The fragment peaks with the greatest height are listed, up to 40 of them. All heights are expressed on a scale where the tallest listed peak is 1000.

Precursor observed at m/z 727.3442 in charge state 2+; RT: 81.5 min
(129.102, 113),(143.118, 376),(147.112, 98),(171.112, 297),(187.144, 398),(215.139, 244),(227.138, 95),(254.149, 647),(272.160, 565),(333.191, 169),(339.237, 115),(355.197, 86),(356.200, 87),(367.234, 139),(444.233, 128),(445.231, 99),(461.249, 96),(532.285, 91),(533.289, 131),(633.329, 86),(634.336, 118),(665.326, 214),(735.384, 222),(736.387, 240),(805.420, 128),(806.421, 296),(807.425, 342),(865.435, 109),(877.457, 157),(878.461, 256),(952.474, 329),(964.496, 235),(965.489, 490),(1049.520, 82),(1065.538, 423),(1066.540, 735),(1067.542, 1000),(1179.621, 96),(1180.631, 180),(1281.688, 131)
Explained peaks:
mz,ion
665.33,y5
865.44,y7
952.47,y8
1065.54,y9
533.29,y9^2
Possible peptides:
1) DGTDISSLPYTER (confidence 90%)
Formula: C61H96N16O25
Calculated mass: 1452.6733 Da
Precursor error: +0.4 ppm
Intensity explained: 12%
Bond coverage: 4 of 12
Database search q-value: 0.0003
Protein: DNA ligase (ATP) (ligD, A0ABM5LVD2)
Taxon: Bacillus atrophaeus
Observed mass: 1452.674 Da

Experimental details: Material from Bacillus atrophaeus ATCC 9372 was analysed. The peptides result from digestion with trypsin. The data come from Q Exactive HF.